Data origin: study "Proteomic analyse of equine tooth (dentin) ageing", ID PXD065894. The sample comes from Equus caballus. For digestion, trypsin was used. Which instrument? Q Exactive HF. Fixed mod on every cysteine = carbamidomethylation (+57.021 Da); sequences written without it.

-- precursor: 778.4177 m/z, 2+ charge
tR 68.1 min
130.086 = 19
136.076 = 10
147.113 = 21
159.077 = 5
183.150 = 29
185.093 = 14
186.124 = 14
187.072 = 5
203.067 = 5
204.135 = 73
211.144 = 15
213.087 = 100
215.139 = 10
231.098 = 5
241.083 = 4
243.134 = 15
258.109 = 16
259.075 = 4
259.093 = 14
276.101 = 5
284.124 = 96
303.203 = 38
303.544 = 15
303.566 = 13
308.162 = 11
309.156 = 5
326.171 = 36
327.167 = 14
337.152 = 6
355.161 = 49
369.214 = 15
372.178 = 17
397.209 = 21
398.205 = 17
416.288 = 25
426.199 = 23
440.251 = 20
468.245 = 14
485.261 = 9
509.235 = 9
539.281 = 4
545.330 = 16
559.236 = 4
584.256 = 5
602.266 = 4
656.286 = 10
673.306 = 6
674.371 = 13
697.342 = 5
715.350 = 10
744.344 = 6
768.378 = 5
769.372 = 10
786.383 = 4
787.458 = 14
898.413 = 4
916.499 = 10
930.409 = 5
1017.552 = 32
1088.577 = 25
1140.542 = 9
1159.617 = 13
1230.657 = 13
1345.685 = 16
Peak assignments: y1-17 130.09 | y1 147.11 | internal DA-28 159.08 | a2 183.15 | internal PD-28 185.09 | y2-18 186.12 | internal DA 187.07 | y2 204.14 | b2 211.14 | internal PD 213.09 | internal EL-28 215.14 | internal TE 231.10 | internal EE-18 241.08 | internal EL 243.13 | internal DAA 258.11 | internal EE 259.09 | internal PDA 284.12 | y3 303.20 | b3-18 308.16 | b3 326.17 | internal PDAA 355.16 | a4 369.21 | internal ELE 372.18 | b4 397.21 | y4 416.29 | internal PDAAA 426.20 | a5 440.25 | b5 468.25 | internal LEEL 485.26 | b6 539.28 | y5 545.33 | y6 674.37 | b8 769.37 | y7 787.46 | y8 916.50 | y9 1017.55 | y10 1088.58 | b11 1140.54 | y11 1159.62 | y12 1230.66 | y13 1345.69
Rank 1: LPDAAATELEELVGK [99%]
Modified residues: none; Formula: C68H114N16O25; Precursor mass error: +4.3 ppm; Bonds covered: 13 of 14; Protein: Vitamin D-binding protein (GC, F6T0P6); Location: 444-458; Organism: Equus caballus; Precursor neutral mass: 1554.821 Da; Order not shown by the fragments: L1-P2